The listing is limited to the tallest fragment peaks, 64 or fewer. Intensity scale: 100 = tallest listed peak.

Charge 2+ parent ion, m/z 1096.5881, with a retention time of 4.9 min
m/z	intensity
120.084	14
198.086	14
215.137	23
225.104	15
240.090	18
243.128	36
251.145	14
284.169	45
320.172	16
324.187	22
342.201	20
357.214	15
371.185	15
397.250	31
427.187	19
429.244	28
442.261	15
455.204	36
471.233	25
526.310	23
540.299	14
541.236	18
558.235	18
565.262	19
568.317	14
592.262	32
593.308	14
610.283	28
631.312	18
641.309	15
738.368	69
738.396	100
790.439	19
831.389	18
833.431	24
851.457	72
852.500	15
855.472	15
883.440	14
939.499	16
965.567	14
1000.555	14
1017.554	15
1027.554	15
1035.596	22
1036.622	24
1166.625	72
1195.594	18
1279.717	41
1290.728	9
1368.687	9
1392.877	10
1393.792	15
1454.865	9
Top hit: ELVQQSDLIMALLPDELHK, probability 0.90
Molecular formula: C97H162N24O31S; Monoisotopic mass: 2191.1559 Da; Mass error: +2.6 ppm; Bonds covered: 8 of 18; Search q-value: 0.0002; Source protein: Ketol-acid reductoisomerase (NADP(+)) (ilvC, A0AAE7AN32); Protein positions: 70-88; Organism: Helicobacter pylori; Observed mass: 2191.162 Da; Order not shown by the fragments: E1-V3, Q4-L8, A11-L12, P14-E16, H18-K19
Ion assignments:
120.084	14	?
198.086	14	?
215.137	23	a2
225.104	15	?
240.090	18	?
243.128	36	?
251.145	14	?
284.169	45	y2
320.172	16	?
324.187	22	b3-H2O
342.201	20	b3
357.214	15	?
371.185	15	?
397.250	31	y3
427.187	19	?
429.244	28	?
442.261	15	?
455.204	36	?
471.233	25	?
526.310	23	?
540.299	14	?
541.236	18	?
558.235	18	?
565.262	19	?
568.317	14	?
592.262	32	?
593.308	14	?
610.283	28	?
631.312	18	?
641.309	15	?
738.368	69	y6
738.396	100	?
790.439	19	?
831.389	18	?
833.431	24	?
851.457	72	y7
852.500	15	?
855.472	15	?
883.440	14	?
939.499	16	?
965.567	14	?
1000.555	14	?
1017.554	15	y9-H2O
1027.554	15	?
1035.596	22	y9
1036.622	24	?
1166.625	72	y10
1195.594	18	?
1279.717	41	y11
1290.728	9	?
1368.687	9	?
1392.877	10	?
1393.792	15	?
1454.865	9	?

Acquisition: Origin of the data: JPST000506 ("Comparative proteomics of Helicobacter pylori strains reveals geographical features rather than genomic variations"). Sample conditions: organism: Helicobacter pylori. Protease used: trypsin.